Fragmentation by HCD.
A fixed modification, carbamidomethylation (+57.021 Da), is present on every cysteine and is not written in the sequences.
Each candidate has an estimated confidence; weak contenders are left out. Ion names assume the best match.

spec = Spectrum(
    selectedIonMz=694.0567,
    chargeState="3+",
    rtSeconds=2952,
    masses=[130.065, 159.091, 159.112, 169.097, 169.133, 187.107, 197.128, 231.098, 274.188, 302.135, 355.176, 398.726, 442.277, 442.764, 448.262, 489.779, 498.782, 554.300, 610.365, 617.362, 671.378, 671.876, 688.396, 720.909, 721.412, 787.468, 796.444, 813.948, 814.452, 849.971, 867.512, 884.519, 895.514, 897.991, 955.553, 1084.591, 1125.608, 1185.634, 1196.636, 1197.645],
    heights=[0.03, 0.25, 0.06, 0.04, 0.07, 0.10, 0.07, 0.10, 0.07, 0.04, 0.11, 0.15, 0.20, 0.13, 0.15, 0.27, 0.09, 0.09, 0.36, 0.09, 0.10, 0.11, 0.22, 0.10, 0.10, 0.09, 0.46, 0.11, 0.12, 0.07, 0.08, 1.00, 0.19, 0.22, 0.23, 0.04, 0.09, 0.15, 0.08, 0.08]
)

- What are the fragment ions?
  y2 +VR 274.188 | y5 +TLE 617.362 | y6 +A 688.396 | y7 +V 787.468 | y8 +P 884.519 | y8++ 442.764 | y9 +A 955.553 | y10 +E 1084.591 | y11 +T 1185.634 | b4 442.277 | b6 +PA 610.365 | b7 +W 796.444 | b7++ 398.726 | b8 +V 895.514 | b8++ 448.262 | b9++ +T 498.782 | b10 +E 1125.608 | b11 +A 1196.636 | y6-NH3 671.378 | b9-H2O++ 489.779 | b10-H2O++ 554.300 | a8 867.512 | internal-SV-CO 159.112 | internal-PA 169.097 | internal-VP-CO 169.133 | internal-SV 187.107 | internal-VP 197.128 | internal-TE 231.098 | internal-TEA 302.135 | internal-PAW 355.176 | Imm-W 159.091 | b11 isotope 1197.645

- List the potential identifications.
  1. RSVVPAWVTEAPVATLEVR | 0.99

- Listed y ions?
  y2, y5, y6, y7, y8, y9, y10 and y11.

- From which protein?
  tRNA (adenine(37)-N6)-methyltransferase (TRMO, Q9BU70), residues 322 to 340.

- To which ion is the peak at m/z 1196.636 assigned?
  m/z 1196.636 is assigned as b11, that is, the first 11 residues (RSVVPAWVTEA), charge 1+.

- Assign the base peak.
  m/z 884.519 is labelled y8, which refers to the last 8 residues (PVATLEVR), charge 1+.